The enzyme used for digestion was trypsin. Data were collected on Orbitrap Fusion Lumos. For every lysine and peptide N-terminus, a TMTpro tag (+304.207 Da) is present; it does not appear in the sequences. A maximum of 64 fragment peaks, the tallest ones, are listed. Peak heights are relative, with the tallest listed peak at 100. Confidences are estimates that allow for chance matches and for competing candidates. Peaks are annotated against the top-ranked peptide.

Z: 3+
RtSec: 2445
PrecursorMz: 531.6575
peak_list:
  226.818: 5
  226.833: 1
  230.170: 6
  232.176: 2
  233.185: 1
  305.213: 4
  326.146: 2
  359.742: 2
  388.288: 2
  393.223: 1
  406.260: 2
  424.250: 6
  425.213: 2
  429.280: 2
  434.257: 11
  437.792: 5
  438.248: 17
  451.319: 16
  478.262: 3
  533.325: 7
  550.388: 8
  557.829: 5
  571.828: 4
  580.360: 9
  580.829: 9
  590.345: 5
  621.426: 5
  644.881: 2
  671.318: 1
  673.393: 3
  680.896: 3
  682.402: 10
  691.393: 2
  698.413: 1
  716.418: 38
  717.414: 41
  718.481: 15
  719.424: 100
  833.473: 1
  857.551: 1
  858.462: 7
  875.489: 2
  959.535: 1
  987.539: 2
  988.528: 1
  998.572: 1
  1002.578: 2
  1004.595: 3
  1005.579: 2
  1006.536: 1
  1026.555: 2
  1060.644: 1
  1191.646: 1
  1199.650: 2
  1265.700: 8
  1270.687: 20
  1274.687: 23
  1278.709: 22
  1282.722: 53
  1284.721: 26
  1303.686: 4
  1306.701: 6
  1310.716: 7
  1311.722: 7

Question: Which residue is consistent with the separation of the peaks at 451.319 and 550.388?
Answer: A difference of 99.069 is observed; it matches valine (V), residue mass 99.068.

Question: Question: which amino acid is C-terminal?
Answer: That is lysine (K).

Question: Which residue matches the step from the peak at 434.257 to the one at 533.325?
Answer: The gap comes to 99.068. The residue that fits is valine (V), residue mass 99.068.

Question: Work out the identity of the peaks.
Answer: 451.319 (y1 +K), 550.388 (y2 +V), 621.426 (y3 +A), 718.481 (y4 +P), 359.742 (y4²⁺), 437.792 (y5²⁺ +R), 1060.644 (y7 +GE), 580.360 (y8²⁺ +V), 434.257 (b1 +E), 533.325 (b2 +V), 590.345 (b3 +G), 875.489 (b5 +ER), 438.248 (b5²⁺), 571.828 (b8²⁺ +PAV), 857.551 (y5-NH3), 429.280 (y5-NH3²⁺), 858.462 (b5-NH3), 478.262 (b6-NH3²⁺), 1026.555 (b7-NH3), 406.260 (a1), 305.213 (intact tag)

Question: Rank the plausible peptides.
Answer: EVGERPAVK (99%)

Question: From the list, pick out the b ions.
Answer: b1, b2, b3, b5 and b8.

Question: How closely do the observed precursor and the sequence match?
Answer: Theoretical m/z 531.6587; mass error -2.3 ppm.